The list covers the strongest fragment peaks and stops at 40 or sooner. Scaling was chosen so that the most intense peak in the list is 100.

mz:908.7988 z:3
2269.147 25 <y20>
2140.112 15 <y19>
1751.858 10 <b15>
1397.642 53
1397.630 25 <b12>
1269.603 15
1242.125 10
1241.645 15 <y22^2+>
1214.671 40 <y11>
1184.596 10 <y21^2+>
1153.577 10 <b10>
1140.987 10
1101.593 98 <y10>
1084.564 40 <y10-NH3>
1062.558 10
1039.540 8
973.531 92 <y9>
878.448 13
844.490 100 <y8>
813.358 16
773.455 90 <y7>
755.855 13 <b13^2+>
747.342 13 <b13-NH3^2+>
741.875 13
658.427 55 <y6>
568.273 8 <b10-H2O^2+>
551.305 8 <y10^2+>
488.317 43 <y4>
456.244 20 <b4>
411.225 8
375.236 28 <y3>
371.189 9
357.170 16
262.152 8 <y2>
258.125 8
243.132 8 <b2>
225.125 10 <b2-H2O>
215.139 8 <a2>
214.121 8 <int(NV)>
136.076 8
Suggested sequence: IENVEGLNHFDEILQEADGIILSR - 0.99
Formula: C119H190N32O41 | Precursor mass error: -0.8 ppm | Matched intensity: 80%

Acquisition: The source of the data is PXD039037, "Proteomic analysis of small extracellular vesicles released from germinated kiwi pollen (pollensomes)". The sample was taken from Actinidia chinensis. The sample: material: extracellular vesicles from pollen; treatment: germinated pollen; medium: germination medium (10% sucrose, boric acid, calcium nitrate). Proteolytic enzyme: trypsin. Analysis was carried out on TripleTOF 6600.